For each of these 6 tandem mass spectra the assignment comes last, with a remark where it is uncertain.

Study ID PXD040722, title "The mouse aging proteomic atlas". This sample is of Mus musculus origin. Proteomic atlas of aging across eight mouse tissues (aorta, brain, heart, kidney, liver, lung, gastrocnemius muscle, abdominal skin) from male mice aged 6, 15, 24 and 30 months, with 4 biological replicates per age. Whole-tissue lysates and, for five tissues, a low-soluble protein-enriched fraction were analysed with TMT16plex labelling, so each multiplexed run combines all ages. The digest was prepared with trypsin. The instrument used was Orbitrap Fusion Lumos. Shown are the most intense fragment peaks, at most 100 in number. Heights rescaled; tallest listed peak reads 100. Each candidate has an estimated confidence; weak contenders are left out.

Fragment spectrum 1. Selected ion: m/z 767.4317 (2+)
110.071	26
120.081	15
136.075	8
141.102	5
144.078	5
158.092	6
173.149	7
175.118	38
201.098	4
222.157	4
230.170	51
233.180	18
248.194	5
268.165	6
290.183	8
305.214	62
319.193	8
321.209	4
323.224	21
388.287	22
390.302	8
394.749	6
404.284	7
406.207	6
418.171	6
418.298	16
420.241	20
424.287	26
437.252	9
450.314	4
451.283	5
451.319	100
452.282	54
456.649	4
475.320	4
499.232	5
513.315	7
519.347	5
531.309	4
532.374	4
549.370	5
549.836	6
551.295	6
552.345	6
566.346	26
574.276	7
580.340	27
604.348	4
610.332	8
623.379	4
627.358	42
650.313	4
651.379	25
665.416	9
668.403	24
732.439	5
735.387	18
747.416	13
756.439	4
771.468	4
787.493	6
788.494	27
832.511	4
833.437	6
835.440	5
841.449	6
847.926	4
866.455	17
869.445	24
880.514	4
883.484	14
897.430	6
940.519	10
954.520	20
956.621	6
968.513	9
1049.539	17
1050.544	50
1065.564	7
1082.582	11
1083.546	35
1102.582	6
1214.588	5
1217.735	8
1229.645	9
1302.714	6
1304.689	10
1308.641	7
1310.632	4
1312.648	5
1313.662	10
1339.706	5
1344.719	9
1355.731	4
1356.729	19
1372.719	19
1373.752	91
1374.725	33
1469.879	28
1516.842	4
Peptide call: (tmtpro)-FQAW(diox)VDK(tmtpro) 0.90
Modifications: a TMTpro tag on the N-terminus, dioxidation on W4 and a TMTpro tag on K7
Elemental formula: C59[13C]14H110N12[15N]4O19
Bond coverage: 6 of 6
Species: Mus musculus
Order not shown by the fragments: none
Fragment ions: 120.081 (F immonium), 305.214 (cleaved tag), 418.171 (int(QAW(diox))), 424.287 (a1), 451.319 (y1), 452.282 (b1), 552.345 (a2), 566.346 (y2), 580.340 (b2), 623.379 (a3), 651.379 (b3), 665.416 (y3), 841.449 (a4), 866.455 (y4-NH3), 869.445 (b4), 883.484 (y4), 940.519 (a5), 954.520 (y5), 968.513 (b5), 1082.582 (y6), 1083.546 (b6)

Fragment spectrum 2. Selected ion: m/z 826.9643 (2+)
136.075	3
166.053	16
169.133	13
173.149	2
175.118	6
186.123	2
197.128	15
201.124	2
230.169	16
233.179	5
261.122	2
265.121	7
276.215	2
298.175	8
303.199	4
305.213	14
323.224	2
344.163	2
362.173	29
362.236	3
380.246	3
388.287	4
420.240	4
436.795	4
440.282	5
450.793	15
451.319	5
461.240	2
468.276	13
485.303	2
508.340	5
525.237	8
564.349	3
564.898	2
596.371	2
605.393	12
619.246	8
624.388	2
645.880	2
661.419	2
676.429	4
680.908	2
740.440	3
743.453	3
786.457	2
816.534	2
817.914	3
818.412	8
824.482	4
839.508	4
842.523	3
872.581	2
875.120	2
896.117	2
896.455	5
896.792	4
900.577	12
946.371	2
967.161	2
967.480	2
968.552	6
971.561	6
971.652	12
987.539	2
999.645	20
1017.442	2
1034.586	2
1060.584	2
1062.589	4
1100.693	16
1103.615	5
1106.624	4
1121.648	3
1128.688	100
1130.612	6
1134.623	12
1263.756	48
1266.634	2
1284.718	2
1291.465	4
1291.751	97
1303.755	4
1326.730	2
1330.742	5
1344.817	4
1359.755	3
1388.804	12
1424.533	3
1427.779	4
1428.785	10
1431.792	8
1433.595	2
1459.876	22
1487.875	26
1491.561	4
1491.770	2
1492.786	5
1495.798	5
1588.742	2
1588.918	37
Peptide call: (tmtpro)-YK(tmtpro)VEYPVM(ox) 0.99
Modifications: a TMTpro tag on the N-terminus, a TMTpro tag on K2 and oxidation on M8
Elemental formula: C65[13C]14H123N11[15N]4O20S
Bond coverage: 7 of 7
Species: Mus musculus
Specificity: one end was not made by the enzyme
Order not shown by the fragments: none
Fragment ions: 136.075 (Y immonium), 166.053 (y1), 169.133 (int(PV-CO)), 197.128 (int(PV)), 201.124 (y2-CH4SO), 261.122 (int(YP)), 265.121 (y2), 298.175 (y3-CH4SO), 305.213 (cleaved tag), 344.163 (y3-H2O), 362.173 (y3), 440.282 (a1), 461.240 (y4-CH4SO), 468.276 (b1), 525.237 (y4), 661.419 (int(K(tmtpro)VE)), 824.482 (int(K(tmtpro)VEY)), 872.581 (a2), 900.577 (b2), 971.652 (a3), 999.645 (b3), 1100.693 (a4), 1121.648 (y7-CH4SO), 1128.688 (b4), 1263.756 (a5), 1291.751 (b5), 1388.804 (b6), 1459.876 (a7), 1487.875 (b7)

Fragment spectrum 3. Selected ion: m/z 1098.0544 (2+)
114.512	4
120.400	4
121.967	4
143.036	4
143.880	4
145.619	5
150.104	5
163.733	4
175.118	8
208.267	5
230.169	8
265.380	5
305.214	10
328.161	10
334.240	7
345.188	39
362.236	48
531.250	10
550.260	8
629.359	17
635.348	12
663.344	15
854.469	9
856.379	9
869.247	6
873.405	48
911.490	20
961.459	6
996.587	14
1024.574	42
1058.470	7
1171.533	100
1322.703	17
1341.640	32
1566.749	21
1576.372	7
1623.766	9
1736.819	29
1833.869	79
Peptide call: (tmtpro)-GPP(ox)GPQGLP(ox)GQP(ox)GTAGEP(ox)GR 0.75
Fragment ions: 175.118 (y1), 305.214 (cleaved tag), 328.161 (y3-NH3), 334.240 (a1), 345.188 (y3), 362.236 (b1), 531.250 (y5), 550.260 (int(PP(ox)GPQG)), 629.359 (b4), 854.469 (b6), 856.379 (y9-NH3), 873.405 (y9), 911.490 (b7), 1024.574 (b8), 1171.533 (y12), 1322.703 (b11), 1341.640 (y14), 1566.749 (y16), 1623.766 (y17), 1736.819 (y18), 1833.869 (y19)

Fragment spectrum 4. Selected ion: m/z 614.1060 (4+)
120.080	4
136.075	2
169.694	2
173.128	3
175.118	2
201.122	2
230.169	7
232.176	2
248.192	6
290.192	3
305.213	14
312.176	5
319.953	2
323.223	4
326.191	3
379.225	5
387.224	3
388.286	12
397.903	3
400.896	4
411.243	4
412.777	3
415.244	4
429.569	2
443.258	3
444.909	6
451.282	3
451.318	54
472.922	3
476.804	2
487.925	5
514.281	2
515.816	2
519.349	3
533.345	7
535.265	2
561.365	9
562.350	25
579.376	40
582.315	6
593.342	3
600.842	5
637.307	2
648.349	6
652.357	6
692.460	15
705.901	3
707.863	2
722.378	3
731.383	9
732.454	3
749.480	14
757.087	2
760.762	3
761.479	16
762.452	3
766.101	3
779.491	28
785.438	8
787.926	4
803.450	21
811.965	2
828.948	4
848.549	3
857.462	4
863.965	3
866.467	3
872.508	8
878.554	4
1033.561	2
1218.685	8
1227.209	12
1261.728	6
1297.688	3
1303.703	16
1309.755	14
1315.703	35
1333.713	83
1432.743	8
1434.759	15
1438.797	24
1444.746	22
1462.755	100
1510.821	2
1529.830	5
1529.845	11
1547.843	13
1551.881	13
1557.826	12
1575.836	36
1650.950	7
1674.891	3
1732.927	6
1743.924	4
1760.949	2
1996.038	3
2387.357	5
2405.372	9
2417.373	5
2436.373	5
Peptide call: (tmtpro)-SK(tmtpro)QLEDELVSLQK(tmtpro) plus an aluminium ion in place of three protons (+23.958 Da), site not determined 0.90
Species: Mus musculus
Fragment ions: 173.128 (int(SL-CO)), 201.122 (int(SL)), 290.192 (y2²⁺), 305.213 (cleaved tag), 412.777 (b2²⁺), 451.318 (y1), 476.804 (b3²⁺), 533.345 (b4²⁺), 561.365 (y2-H2O), 562.350 (y2-NH3), 579.376 (y2), 600.842 (b5-H2O²⁺), 692.460 (y3), 761.479 (y4-H2O), 779.491 (y4), 828.948 (b9-H2O²⁺), 878.554 (y5), 1218.685 (b5), 1315.703 (b6-H2O), 1333.713 (b6), 1434.759 (a7), 1444.746 (b7-H2O), 1462.755 (b7), 1547.843 (a8), 1557.826 (b8-H2O), 1575.836 (b8), 1674.891 (b9), 1743.924 (b10-H2O)

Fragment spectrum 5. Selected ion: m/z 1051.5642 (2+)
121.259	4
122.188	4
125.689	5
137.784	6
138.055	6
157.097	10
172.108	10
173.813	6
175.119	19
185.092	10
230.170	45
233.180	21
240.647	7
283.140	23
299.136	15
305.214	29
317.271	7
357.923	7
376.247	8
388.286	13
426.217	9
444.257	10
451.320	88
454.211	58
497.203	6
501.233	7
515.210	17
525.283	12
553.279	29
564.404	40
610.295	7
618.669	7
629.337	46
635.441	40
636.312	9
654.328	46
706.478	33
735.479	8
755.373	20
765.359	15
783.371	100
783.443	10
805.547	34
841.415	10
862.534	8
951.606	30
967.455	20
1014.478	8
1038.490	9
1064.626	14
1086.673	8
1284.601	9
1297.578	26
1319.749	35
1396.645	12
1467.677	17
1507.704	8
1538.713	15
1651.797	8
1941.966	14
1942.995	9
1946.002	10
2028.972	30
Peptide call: [+304.2071]-C[+45.9877]VTEPSAGSDVAAIK[+304.2071] 0.90
Species: Mus musculus
Fragment ions: 157.097 (int(PS-CO)), 185.092 (int(PS)), 305.214 (cleaved tag), 426.217 (a1), 451.320 (y1), 454.211 (b1), 515.210 (int(PSAGSD)), 525.283 (a2), 553.279 (b2), 564.404 (y2), 635.441 (y3), 636.312 (b3-H2O), 654.328 (b3), 706.478 (y4), 755.373 (a4), 765.359 (b4-H2O), 783.371 (b4), 805.547 (y5), 967.455 (b6), 1038.490 (b7), 1064.626 (y8), 1297.578 (b10), 1319.749 (y11), 1396.645 (b11), 1467.677 (b12), 1538.713 (b13), 1651.797 (b14)

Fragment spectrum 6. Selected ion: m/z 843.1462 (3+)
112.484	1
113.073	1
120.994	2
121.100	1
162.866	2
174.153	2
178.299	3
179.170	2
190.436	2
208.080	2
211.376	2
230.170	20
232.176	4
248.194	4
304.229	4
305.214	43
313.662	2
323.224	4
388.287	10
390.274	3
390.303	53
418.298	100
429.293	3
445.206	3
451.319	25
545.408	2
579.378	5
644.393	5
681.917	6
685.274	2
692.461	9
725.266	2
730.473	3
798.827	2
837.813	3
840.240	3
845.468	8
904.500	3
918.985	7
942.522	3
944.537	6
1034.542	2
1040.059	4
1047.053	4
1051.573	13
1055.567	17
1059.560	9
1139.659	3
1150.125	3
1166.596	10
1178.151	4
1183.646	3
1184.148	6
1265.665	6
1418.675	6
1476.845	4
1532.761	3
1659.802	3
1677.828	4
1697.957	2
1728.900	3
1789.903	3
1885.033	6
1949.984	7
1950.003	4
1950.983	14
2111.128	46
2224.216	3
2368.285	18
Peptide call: (tmtpro)-IPEGEK(tmtpro)VDFD(-h2o)DIQK(tmtpro) 0.45; or (tmtpro)-IPEGEK(tmtpro)VDFDD(-h2o)IQK(tmtpro) 0.45
The doubt is over which residue is modified.
Species: Mus musculus
Fragment ions, taking the likeliest candidate: 305.214 (cleaved tag), 390.303 (a1), 418.298 (b1), 451.319 (y1), 579.378 (y2), 644.393 (b3), 692.461 (y3), 845.468 (int(PEGEK(tmtpro))), 904.500 (y5), 942.522 (y11²⁺), 944.537 (int(PEGEK(tmtpro)V)), 1034.542 (y6-NH3), 1047.053 (y13-NH3²⁺), 1051.573 (y6), 1055.567 (y13²⁺), 1166.596 (y7), 1265.665 (y8), 1476.845 (b8), 1697.957 (y9)